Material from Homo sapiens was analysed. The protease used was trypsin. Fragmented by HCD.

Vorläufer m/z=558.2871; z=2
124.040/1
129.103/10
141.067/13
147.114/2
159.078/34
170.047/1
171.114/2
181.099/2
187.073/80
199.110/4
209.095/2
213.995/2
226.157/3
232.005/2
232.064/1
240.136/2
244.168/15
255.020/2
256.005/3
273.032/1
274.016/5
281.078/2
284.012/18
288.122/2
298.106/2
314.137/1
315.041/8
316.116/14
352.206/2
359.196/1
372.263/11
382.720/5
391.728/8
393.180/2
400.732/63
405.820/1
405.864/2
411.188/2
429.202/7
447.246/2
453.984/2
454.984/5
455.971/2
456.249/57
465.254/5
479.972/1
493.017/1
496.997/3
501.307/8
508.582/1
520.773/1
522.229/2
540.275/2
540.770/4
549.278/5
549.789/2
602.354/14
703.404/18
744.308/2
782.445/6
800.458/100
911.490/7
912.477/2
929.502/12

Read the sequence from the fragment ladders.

Precursor: m/z 558.2871; charge: 2+; neutral mass: 1114.560 Da.

For the y series, read from the C-terminus and start from water plus a proton (19.018):
y1 147.114: +128.096 = K
y2 244.168: +97.054 = P
y3 372.263: +128.095 = K
y4 501.307: +129.044 = E
y5 602.354: +101.047 = T
y6 703.404: +101.050 = T
y7 800.458: +97.054 = P
y8 929.502: +129.044 = E
What is left from the last y ion to MH+: 186.06 = tentatively W, or A + D, or E + G, order unknown

For the b series, read from the N-terminus and start from a proton (1.007):
b? 187.073: +186.066 = tentatively W, or A + D, or E + G, order unknown
b? 316.116: +129.043 = E
b? 744.308: +428.192 = a gap, left open
Last b ion to whole peptide (MH+, less water): 353.25 = a gap, left open

Partial sequence: [186.066]EPTTEKPK.

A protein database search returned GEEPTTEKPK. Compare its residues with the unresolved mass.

GE weighs 186.064, for the gap of 186.066.
The peptide's calculated mass is 1114.551 Da.

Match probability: 99%
Fragment matches:
  800.458 y7
  187.073 b2
  400.732 y7(2+)
  456.249 y8-18(2+)
  159.078 a2
  703.404 y6
  244.168 y2
  602.354 y5
  316.116 b3
  929.502 y8
  372.263 y3
  129.103 y1-18
  391.728 y7-18(2+)
  501.307 y4
  429.202 int(EPTT)
  911.490 y8-18
  782.445 y7-18
  465.254 y8(2+)
  549.278 p-18(2+)
  199.110 int(PT)
  226.157 y2-18
  181.099 int(PT-18)
  171.114 int(PT-28)
  147.114 y1
  352.206 y6(2+)
  298.106 b3-18
  912.477 y8-17
  288.122 a3
  744.308 b7
  359.196 int(TEK)
  520.773 y9-18(2+)